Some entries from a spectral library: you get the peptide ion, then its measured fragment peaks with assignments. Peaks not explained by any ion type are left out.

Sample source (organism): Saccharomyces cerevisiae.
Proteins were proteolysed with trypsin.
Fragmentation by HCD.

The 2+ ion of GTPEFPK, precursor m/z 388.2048
102.056; 7 "imm(E)"
120.081; 22 "imm(F)"
129.103; 68 "y1-H2O"
130.087; 16 "y1-NH3"
131.082; 100 "a2"
147.113; 41 "y1"
159.077; 49 "b2"
199.109; 16 "int TP"
226.156; 14 "y2-H2O"
227.104; 69 "int PE"
244.167; 98 "y2"
300.164; 6 "y5-H2O 2+"
309.170; 96 "y5 2+"
374.173; 43 "int PEF"
379.200; 9 "p-H2O 2+"
391.235; 46 "y3"
502.265; 10 "y4-H2O"
514.232; 5 "b5-H2O"
520.280; 25 "y4"
617.331; 68 "y5"
Est. probability: 0.99

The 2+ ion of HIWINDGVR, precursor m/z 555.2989
110.072; 81 "imm(H)"
175.120; 25 "y1"
223.157; 77 "a2"
251.152; 34 "b2"
257.162; 5 "y2-NH3"
287.099; 4 "int NDG"
300.172; 5 "int IW"
331.211; 27 "y3"
543.253; 5 "y5-NH3"
560.277; 4 "y5"
673.364; 19 "y6"
859.447; 100 "y7"
972.534; 38 "y8"
Est. probability: 0.99

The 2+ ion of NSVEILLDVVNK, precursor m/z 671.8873
102.056; 31 "imm(E)"
129.103; 81 "y1-H2O"
130.087; 50 "y1-NH3"
147.114; 55 "y1"
174.088; 78 "a2"
184.073; 26 "b2-H2O"
202.083; 100 "b2"
261.157; 64 "y2"
283.141; 55 "b3-H2O"
284.126; 20 "b3-NH3"
301.152; 78 "b3"
342.206; 40 "int VEI"
360.228; 45 "y3"
413.171; 21 "b4-NH3"
430.195; 45 "b4"
441.273; 19 "int LLDV"
459.295; 34 "y4"
574.323; 51 "y5"
687.409; 75 "y6"
800.492; 95 "y7"
913.572; 61 "y8"
1042.619; 81 "y9"
1141.684; 23 "y10"
Est. probability: 0.99

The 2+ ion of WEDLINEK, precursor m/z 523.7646
102.056; 16 "imm(E)"
129.103; 59 "y1-H2O"
130.087; 25 "y1-NH3"
147.114; 39 "y1"
159.092; 100 "imm(W)"
276.159; 11 "y2"
358.164; 11 "int EDL"
373.175; 12 "y3-NH3"
390.200; 37 "y3"
431.160; 10 "b3"
503.281; 22 "y4"
515.246; 14 "p-NH3 2+"
616.372; 16 "y5"
731.395; 48 "y6"
842.430; 22 "y7-H2O"
843.417; 11 "y7-NH3"
860.443; 35 "y7"
Est. probability: 0.99

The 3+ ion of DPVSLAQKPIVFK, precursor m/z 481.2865
101.071; 4 "imm(Q)"
120.081; 47 "imm(F)"
129.103; 100 "y1-H2O"
130.087; 21 "y1-NH3"
147.113; 27 "y1"
185.093; 6 "a2"
197.129; 5 "y3 2+"
213.088; 4 "b2"
294.183; 11 "y2"
565.849; 4 "y10 2+"
Est. probability: 0.99

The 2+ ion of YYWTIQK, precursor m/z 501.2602
101.072; 3 "imm(Q)"
129.103; 6 "y1-H2O"
130.087; 4 "y1-NH3"
136.076; 100 "imm(Y)"
147.113; 7 "y1"
159.092; 9 "imm(W)"
215.140; 2 "int TI"
242.153; 3 "int IQ"
257.163; 6 "y2-H2O"
258.146; 12 "y2-NH3"
270.126; 4 "int WT-H2O"
275.173; 9 "y2"
288.136; 4 "int WT"
299.140; 25 "a2"
327.136; 4 "b2"
329.682; 2 "y5-NH3 2+"
343.199; 3 "int TIQ"
350.152; 2 "int YW"
388.257; 6 "y3"
489.306; 9 "y4"
658.366; 2 "y5-NH3"
675.388; 18 "y5"
838.449; 6 "y6"
Est. probability: 0.99